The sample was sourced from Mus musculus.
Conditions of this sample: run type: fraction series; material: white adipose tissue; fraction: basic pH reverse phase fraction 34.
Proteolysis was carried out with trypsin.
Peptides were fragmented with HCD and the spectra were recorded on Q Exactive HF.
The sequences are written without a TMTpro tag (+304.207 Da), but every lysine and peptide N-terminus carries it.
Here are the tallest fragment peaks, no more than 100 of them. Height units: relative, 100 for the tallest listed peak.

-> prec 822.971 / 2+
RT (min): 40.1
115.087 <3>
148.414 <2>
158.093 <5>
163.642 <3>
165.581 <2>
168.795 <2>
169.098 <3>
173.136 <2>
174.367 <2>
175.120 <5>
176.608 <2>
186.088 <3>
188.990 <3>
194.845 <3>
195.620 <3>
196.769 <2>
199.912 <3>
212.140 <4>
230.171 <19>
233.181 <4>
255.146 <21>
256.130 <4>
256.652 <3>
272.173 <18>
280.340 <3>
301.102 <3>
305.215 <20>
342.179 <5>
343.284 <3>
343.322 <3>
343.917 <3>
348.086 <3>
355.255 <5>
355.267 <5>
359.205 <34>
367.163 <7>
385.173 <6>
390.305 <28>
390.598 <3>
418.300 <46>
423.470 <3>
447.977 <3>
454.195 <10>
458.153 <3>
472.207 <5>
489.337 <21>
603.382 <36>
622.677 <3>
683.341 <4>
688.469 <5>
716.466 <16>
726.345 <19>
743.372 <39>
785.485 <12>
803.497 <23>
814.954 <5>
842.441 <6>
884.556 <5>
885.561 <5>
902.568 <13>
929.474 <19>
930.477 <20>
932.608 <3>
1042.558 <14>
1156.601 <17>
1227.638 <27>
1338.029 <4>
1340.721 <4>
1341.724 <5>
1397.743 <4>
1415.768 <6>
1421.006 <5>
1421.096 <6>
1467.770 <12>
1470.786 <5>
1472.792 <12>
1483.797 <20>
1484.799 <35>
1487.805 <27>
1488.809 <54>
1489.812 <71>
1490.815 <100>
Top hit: LANISVPASESPR (99%)
Formula: C65[13C]7H122N18[15N]2O23 | Calculated monoisotopic mass: 1643.9167 Da | Bond coverage: 9 of 12 | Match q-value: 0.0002 | From protein: 182 kDa tankyrase-1-binding protein (Tnks1bp1, P58871) | Location: 290-302 | Organism: Mus musculus | Observed mass: 1643.927 Da | Order not fixed by the main ion series: P7-E10
Fragment assignments: {"y1": 175.12, "y2": 272.17, "y3": 359.21, "y7": 743.37, "y8": 842.44, "y9": 929.47, "y10": 1042.56, "y11": 1156.60, "y12": 1227.64, "b1": 418.30, "b2": 489.34, "b3": 603.38, "b4": 716.47, "b5": 803.50, "b6": 902.57, "y1-NH3": 158.09, "y2-NH3": 255.15, "y3-NH3": 342.18, "y7-NH3": 726.35, "b5-H2O": 785.49, "b6-H2O": 884.56, "a1": 390.31, "a4": 688.47, "int. PA": 169.10, "int. AN": 186.09, "int. PAS": 256.13, "int. PASE": 385.17, "int. PASES": 472.21, "cleaved tag": 305.22, "b6-H2O 13C": 885.56, "y9 13C": 930.48}